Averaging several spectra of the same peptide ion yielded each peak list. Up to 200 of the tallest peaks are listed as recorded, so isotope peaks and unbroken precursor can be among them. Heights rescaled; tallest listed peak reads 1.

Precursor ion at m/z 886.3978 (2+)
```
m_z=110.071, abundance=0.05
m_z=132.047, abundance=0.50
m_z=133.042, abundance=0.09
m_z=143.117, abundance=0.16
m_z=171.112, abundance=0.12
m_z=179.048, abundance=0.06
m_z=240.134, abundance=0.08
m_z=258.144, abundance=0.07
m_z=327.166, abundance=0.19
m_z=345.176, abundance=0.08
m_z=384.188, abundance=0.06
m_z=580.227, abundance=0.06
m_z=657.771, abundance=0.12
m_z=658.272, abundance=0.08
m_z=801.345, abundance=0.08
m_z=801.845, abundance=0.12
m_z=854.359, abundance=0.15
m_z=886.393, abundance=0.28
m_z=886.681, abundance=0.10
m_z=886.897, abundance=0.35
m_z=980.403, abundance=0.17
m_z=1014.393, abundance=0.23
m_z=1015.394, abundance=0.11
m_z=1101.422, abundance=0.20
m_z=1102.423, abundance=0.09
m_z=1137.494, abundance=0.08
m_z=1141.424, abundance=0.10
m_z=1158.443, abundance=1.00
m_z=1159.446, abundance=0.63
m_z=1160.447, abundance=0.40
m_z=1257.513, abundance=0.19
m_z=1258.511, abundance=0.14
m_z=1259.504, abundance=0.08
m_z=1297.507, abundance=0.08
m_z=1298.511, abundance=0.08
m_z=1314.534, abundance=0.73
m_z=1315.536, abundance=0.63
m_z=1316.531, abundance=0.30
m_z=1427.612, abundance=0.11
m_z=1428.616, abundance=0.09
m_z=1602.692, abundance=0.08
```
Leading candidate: GISSLGVGSC(+57.02)GSSC(+57.02)RKC(+57.02) - very high
Modified residues: carbamidomethylation on C10, carbamidomethylation on C14 and carbamidomethylation on C17; Molecular formula: C67H118N24O26S3; Matched intensity: 87%; Cleavages seen: 10 of 16; Source protein: Keratin, type II cuticular Hb1 (KRT81, Q14533); Protein positions: 489-505; Organism: Homo sapiens
Ion assignments: y10 1158.44, y12 1314.53, y10 isotope 1159.45, y12 isotope 1315.54, y10 2nd isotope 1160.45, p++ isotope 886.90, y12 2nd isotope 1316.53, p++ 886.39, y8 1014.39, y9 1101.42, b4-H2O 327.17, y11 1257.51, a2 143.12, y7 854.36, y11 isotope 1258.51, y15++ isotope 801.85, b2 171.11, y12++ 657.77, y8 isotope 1015.39, y13 1427.61, y10-NH3 1141.42, imm(C(cam)) 133.04, y13 isotope 1428.62, y9 isotope 1102.42, y11 2nd isotope 1259.50, y12++ isotope 658.27, b3-H2O 240.13, y15++ 801.35, y12-NH3 1297.51, y12-NH3 isotope 1298.51, b4 345.18, b3 258.14, y1 179.05

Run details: The biological source of the sample is Homo sapiens. The fragmentation method was HCD.